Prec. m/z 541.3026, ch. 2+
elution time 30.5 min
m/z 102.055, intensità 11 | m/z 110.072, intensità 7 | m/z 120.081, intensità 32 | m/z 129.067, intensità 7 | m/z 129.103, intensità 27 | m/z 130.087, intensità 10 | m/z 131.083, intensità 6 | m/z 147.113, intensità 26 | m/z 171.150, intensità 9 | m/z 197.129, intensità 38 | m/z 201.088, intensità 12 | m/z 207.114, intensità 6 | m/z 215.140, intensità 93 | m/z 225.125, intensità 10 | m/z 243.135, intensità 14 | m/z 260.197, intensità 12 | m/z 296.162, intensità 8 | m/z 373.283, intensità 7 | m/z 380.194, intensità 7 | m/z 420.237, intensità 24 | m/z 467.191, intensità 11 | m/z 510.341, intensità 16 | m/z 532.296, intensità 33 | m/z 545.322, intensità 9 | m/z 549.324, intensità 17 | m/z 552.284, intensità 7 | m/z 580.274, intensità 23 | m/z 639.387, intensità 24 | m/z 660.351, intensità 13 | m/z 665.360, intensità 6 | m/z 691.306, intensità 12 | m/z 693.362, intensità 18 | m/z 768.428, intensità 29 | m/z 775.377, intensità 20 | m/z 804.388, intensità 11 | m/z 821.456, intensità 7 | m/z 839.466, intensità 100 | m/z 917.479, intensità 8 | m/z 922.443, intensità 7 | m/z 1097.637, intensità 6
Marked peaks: 839.466: y7, 215.140: a2, 532.296: precursor-H2O^2+, 768.428: y6, 129.103: y1-H2O, 147.113: y1, 639.387: y5, 420.237: y7^2+, 510.341: y4, 243.135: b2, 201.088: internal AE, 691.306: b6-H2O, 260.197: y2, 102.055: a1, 804.388: b7-H2O, 467.191: internal AEEH, 225.125: b2-H2O, 130.087: y1-NH3, 917.479: b8-H2O, 296.162: b3-H2O, 821.456: y7-H2O, 373.283: y3, 110.072: immonium H, 380.194: internal EHL
Shortlist:
1) EIAEEHLLK (very high)
Theoretical neutral mass: 1080.5815 Da | Mass error: +8.4 ppm | Intensity explained: 70% | Neutral mass: 1080.591 Da | Specificity: one end was not made by the enzyme | Order not shown by the fragments: E1-I2

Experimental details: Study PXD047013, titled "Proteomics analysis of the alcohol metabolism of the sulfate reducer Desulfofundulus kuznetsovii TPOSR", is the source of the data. The sample derives from Desulfofundulus sp. TPOSR. Recorded for this sample: strain: TPOSR (DSM 110707); genome: GCF_011393055.1; material: cells; treatment: methanol (20 mM) as electron donor; time: mid-exponential phase. Digestion was done with trypsin. Fragmentation was carried out by HCD, with Orbitrap Exploris 480 as the instrument.